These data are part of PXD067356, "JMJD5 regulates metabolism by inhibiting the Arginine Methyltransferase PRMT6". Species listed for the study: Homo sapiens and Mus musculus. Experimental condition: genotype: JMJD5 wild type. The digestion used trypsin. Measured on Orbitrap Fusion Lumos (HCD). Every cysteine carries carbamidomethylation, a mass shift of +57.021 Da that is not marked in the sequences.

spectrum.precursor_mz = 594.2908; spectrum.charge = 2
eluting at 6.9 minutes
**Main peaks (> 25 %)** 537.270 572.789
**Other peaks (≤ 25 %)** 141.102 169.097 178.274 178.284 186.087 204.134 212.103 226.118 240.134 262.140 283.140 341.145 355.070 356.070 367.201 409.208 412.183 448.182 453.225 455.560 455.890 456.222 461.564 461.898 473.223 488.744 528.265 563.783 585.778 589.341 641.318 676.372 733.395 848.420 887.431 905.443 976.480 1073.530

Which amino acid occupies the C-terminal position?
K, that is, lysine.

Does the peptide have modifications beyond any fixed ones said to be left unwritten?
Yes, specifically carbamylation on the N-terminus.

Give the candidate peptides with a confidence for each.
(carb)-APAGDGSQTRGK
Confidence in the match: fairly confident

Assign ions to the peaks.
204.134,y2
589.341,y5
676.372,y6
733.395,y7
367.201,y7 2+
848.420,y8
905.443,y9
453.225,y9 2+
976.480,y10
488.744,y10 2+
1073.530,y11
537.270,y11 2+
212.103,b2
283.140,b3
887.431,y9-H2O
528.265,y11-H2O 2+
585.778,p-NH3 2+
141.102,int PA-CO
169.097,int PA
226.118,int PAG
341.145,int PAGD